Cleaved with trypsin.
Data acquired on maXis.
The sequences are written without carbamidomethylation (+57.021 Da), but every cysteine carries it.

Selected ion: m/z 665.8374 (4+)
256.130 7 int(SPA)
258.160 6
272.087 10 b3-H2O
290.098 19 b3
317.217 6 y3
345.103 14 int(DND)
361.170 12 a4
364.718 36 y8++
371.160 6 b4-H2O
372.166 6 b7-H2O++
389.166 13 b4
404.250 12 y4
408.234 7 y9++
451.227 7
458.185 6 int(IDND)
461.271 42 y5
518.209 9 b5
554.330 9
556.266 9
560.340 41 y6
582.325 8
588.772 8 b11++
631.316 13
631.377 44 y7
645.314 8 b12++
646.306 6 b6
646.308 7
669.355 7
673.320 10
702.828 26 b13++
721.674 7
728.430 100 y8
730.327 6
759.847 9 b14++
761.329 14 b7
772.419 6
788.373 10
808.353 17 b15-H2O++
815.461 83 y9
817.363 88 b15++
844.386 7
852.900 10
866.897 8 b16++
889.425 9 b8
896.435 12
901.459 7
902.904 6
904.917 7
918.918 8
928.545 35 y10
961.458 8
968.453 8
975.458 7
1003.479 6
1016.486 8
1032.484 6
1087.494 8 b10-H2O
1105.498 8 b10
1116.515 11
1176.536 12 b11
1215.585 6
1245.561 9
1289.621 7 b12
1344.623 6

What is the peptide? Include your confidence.
#1 SSDVEKDKSEAIDNDVISPAVGSGIK	0.99

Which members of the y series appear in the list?
y3, y4, y5, y6, y7, y8, y9 and y10.

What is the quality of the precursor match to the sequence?
Calculation gives m/z 665.8370, hence an error of +0.6 ppm.

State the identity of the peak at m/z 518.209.
m/z 518.209 is assigned as b5, that is, the first 5 residues (SSDVE), charge 1+.